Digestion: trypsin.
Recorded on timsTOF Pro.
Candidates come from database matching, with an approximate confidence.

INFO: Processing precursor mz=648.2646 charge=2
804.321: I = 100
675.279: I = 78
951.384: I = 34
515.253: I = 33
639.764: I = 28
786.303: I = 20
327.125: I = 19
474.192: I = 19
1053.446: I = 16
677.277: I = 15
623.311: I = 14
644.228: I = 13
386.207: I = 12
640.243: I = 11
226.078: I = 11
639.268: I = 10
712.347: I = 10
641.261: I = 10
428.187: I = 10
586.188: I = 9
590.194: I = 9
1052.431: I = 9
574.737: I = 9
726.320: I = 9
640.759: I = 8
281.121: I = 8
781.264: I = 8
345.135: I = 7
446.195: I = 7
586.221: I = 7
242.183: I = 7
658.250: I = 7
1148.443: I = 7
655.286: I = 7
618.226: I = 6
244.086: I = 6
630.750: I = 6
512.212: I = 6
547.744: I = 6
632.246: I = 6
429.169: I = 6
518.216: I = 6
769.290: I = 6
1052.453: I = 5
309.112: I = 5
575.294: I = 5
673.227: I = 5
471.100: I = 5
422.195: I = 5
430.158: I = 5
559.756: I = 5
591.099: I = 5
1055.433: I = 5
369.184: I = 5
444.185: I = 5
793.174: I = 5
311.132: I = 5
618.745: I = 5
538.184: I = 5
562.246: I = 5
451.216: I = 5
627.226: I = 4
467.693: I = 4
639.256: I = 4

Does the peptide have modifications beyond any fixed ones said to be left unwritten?
The answer is yes: carbamidomethylation on C6.

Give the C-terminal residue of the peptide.
Arginine, symbol R.

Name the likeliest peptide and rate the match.
ENTFEC(cam)ENPR (prob. 99%)

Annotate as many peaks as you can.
{"226.08": "b2-H2O", "244.09": "b2", "327.13": "b3-H2O", "345.14": "b3", "369.18": "y3-NH3", "386.21": "y3", "467.69": "y7-NH3++", "474.19": "b4-H2O", "515.25": "y4", "518.22": "y8-NH3++", "574.74": "y9-H2O++", "639.27": "p-H2O++", "658.25": "y5-NH3", "675.28": "y5", "781.26": "b6", "786.30": "y6-H2O", "804.32": "y6", "951.38": "y7", "1052.45": "y8", "1148.44": "y9-H2O"}

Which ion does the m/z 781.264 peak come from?
For m/z 781.264, the assignment is b6: the first 6 residues (ENTFEC), charge 1+.

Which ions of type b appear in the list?
b2, b3 and b6.